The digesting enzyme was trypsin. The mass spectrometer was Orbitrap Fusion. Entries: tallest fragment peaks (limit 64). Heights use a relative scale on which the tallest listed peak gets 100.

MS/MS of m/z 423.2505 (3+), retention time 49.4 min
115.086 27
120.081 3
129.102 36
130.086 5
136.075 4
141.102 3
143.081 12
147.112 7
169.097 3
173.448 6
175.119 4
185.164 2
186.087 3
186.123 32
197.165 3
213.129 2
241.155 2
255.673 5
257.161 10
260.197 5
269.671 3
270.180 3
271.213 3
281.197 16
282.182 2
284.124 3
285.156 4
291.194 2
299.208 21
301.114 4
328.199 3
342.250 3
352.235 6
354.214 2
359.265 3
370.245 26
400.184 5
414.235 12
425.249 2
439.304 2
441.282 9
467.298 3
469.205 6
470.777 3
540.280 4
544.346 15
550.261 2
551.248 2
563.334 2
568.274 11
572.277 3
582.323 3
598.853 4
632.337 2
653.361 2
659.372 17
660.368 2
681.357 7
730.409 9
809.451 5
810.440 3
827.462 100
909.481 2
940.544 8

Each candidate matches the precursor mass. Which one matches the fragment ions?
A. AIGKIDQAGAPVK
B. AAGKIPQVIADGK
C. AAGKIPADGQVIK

C, which is AAGKIPADGQVIK.

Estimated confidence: 99%
What each peak is: 147.11 = y1 | 260.20 = y2 | 359.27 = y3 | 544.35 = y5 | 659.37 = y6 | 730.41 = y7 | 827.46 = y8 | 414.24 = y8++ | 940.54 = y9 | 470.78 = y9++ | 563.33 = y11++ | 598.85 = y12++ | 143.08 = b2 | 328.20 = b4 | 441.28 = b5 | 269.67 = b6++ | 909.48 = b10 | 129.10 = y1-H2O | 130.09 = y1-NH3 | 809.45 = y8-H2O | 810.44 = y8-NH3 | 115.09 = a2 | 141.10 = int. PA-CO | 169.10 = int. PA | 186.09 = int. GQ | 186.12 = int. GK | 257.16 = int. AGK | 282.18 = int. IPA | 284.12 = int. PAD | 285.16 = int. GQV | 299.21 = int. GKI | 301.11 = int. DGQ | 370.25 = int. AGKI | 400.18 = int. DGQV | 469.21 = int. PADGQ | 568.27 = int. PADGQV